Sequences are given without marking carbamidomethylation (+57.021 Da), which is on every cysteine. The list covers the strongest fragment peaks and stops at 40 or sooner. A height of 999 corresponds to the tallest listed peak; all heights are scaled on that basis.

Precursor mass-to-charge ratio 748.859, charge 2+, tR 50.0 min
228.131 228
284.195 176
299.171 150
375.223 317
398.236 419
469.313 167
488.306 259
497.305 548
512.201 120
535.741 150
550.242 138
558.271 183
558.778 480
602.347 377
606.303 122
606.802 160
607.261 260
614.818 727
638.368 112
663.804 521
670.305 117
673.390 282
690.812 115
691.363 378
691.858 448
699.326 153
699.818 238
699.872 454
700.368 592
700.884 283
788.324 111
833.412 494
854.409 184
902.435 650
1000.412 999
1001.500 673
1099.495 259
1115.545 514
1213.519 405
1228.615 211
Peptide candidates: {"VALNVS(+79.97)CANLLDK": 0.99}
Molecular formula: C60H106N17O23PS | Calculated mass: 1495.7106 Da | Intensity explained: 76% | Bond coverage: 10 of 12 | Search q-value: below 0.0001 | Organism: Homo sapiens | Precursor neutral mass: 1495.703 Da | Residues the ladder does not order: L11-K13
Fragment ions:
228.131  internal LN
284.195  b3
299.171  internal ALN
375.223  y3
398.236  b4
469.313  a5
488.306  y4
497.305  b5
550.242  y9++
558.271  y10-H3PO4++
602.347  y5
607.261  y10++
614.818  y11-H3PO4++
663.804  y11++
673.390  y6
690.812  y12-NH3++
699.326  y12++
699.872  prec-H3PO4++
700.368  prec-H3PO4++ M+1
833.412  y7
902.435  y8-H3PO4
1000.412  y8
1001.500  y9-H3PO4
1115.545  y10-H3PO4
1213.519  y10
1228.615  y11-H3PO4

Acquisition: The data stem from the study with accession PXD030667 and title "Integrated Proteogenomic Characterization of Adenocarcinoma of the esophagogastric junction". Derived from Homo sapiens. The protease here was trypsin. Acquired on autoflex.